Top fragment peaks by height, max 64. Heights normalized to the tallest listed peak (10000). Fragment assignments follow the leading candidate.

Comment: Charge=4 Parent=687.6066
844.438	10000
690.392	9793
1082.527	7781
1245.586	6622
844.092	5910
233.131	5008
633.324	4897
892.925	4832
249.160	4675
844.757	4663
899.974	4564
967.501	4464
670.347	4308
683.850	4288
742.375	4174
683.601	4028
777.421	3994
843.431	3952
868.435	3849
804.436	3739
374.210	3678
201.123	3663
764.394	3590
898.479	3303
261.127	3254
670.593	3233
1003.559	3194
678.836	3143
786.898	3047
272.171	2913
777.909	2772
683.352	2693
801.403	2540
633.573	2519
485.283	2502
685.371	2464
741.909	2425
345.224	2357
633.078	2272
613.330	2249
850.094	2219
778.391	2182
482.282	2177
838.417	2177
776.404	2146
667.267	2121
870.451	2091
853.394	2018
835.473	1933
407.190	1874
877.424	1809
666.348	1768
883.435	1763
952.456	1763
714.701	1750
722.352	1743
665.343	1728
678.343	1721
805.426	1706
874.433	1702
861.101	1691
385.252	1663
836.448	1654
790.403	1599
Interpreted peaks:
345.224 → y3 +GLR
482.282 → y4 +H
613.330 → y5 +M
742.375 → y6 +E
870.451 → y7 +K
685.371 → y11²⁺
741.909 → y12²⁺ +L
777.421 → y13²⁺ +A
898.479 → y15²⁺ +NQ
764.394 → y19³⁺
201.123 → b2 +TV
722.352 → b6
853.394 → b7 +M
952.456 → b8 +V
233.131 → y4-NH3²⁺
874.433 → b15-NH3²⁺
683.352 → p-NH3⁴⁺
683.601 → p-NH3⁴⁺+i
683.850 → p-NH3⁴⁺+2i
Ranked matches:
1) TVQQHQMVNQALKEEIKEMHGLR, probability 0.99
Mods: none
Chemical formula: C116H195N37O36S2
Theoretical neutral mass: 2746.4007 Da
Precursor error: -1.2 ppm
Share of listed intensity explained: 27%
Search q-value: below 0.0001
Organism: Homo sapiens
Order not fixed by the main ion series: T1-V2, H5-Q6, N9-Q10, K13-I16, G21-R23

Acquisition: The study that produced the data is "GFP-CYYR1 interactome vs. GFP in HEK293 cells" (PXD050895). Sample source (organism): Homo sapiens. Recorded for this sample: strain: HEK293; material: cell lysate; extract: GFP-Trap affinity pull-down. The protease used was trypsin. Acquisition details: instrument Q Exactive HF-X, fragmentation HCD.